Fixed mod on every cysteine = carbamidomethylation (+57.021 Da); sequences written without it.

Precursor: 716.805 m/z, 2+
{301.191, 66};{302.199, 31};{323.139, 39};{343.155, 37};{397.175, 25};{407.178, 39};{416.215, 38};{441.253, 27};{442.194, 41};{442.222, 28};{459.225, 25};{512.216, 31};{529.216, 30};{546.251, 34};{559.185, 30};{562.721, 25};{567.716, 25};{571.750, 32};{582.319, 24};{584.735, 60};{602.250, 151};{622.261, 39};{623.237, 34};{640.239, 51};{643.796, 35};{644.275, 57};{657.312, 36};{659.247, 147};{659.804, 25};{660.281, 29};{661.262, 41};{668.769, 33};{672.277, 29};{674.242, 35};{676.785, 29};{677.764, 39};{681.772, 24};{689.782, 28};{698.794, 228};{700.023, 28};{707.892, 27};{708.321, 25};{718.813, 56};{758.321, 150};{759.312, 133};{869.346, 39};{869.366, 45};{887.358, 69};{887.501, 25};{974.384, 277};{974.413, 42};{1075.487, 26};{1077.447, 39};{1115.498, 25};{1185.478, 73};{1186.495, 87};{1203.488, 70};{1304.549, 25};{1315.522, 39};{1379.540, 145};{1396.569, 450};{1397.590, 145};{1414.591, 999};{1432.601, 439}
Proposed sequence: QTQTSEVY[Phospho]DGPK
Confidence in the match: 99%
Alternative assignments: n/a
PTMs: phosphorylation on Y8; Calculated mass: 1431.5919 Da; Intensity explained: 32%; Protein's organism: Homo sapiens; Order taken from the database: Q3-T4, G10-K12
Peak identities:
y3 301.191
y4 416.215
b4-NH3 442.194
b4 459.225
b5-NH3 529.216
b5 546.251
int(SEVY[Phospho]) 559.185
y10 2+ 602.250
y5 659.247
y6 758.321
y7-H2O 869.346
y7 887.358
y8 974.384
y10-H2O 1185.478
y10 1203.488
y11 1304.549
precursor 1432.601

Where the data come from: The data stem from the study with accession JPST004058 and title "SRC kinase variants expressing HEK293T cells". The material is from Homo sapiens. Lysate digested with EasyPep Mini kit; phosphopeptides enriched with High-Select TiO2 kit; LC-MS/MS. Sample conditions: strain: HEK293T; material: cell lysate; extract: TiO2 phosphopeptide enrichment. The proteins had been digested by trypsin.